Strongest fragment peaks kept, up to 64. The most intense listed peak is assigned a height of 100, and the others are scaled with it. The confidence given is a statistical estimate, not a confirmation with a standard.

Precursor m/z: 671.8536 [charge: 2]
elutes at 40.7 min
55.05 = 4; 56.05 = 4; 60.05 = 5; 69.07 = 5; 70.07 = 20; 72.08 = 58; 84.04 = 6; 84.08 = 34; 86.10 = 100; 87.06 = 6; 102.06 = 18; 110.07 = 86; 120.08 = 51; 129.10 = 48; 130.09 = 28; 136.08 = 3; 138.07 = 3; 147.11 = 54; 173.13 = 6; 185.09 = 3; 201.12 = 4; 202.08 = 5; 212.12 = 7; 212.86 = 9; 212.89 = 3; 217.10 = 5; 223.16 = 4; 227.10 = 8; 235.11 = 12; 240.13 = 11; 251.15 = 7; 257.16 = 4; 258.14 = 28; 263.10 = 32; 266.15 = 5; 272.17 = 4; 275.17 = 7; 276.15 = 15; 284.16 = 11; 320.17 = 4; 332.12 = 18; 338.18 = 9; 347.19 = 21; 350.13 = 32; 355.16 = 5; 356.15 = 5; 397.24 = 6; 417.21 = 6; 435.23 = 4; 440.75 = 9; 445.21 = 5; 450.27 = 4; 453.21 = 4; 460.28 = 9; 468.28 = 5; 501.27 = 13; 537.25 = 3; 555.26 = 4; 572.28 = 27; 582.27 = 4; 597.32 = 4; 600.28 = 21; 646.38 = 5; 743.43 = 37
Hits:
* FDSLHPSVLAEK (99%)
Theoretical neutral mass: 1341.6929 Da; Explained intensity: 87%; Backbone bonds with an ion: 9 of 11; Neutral mass: 1341.693 Da
Ion assignments: 147.11 -> y1 +K, 276.15 -> y2 +E, 347.19 -> y3 +A, 460.28 -> y4 +L, 646.38 -> y6 +SV, 743.43 -> y7 +P, 440.75 -> y8²⁺ +H, 263.10 -> b2 +FD, 350.13 -> b3 +S, 600.28 -> b5 +LH, 129.10 -> y1-H2O, 130.09 -> y1-NH3, 258.14 -> y2-H2O, 332.12 -> b3-H2O, 445.21 -> b4-H2O, 582.27 -> b5-H2O, 235.11 -> a2, 572.28 -> a5, 173.13 -> int SL-CO, 185.09 -> int PS, 201.12 -> int SL, 223.16 -> int LH-CO, 251.15 -> int LH, 266.15 -> int PSV-H2O, 284.16 -> int PSV, 320.17 -> int SLH-H2O, 338.18 -> int SLH, 397.24 -> int PSVL, 453.21 -> int DSLH, 468.28 -> int PSVLA, 597.32 -> int PSVLAE, 60.05 -> imm(S), 70.07 -> imm(P), 72.08 -> imm(V), 84.04 -> imm(E-H2O), 84.08 -> imm(K-NH3), 86.10 -> imm(L/I), 102.06 -> imm(E), 110.07 -> imm(H), 120.08 -> imm(F)

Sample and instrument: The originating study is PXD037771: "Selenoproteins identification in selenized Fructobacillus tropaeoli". Sample: Fructobacillus tropaeoli. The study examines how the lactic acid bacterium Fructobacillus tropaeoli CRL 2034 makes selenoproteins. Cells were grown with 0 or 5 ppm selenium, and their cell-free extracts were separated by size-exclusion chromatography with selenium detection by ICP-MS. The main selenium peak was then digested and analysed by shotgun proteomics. The sample: strain: CRL 2034; material: cell-free extract; medium: MRSf; time: 24 h growth; extract: size-exclusion chromatography selenium peak fraction, trypsin digest. Digestion was done with trypsin. Precursors were fragmented using HCD; instrument: Q Exactive HF.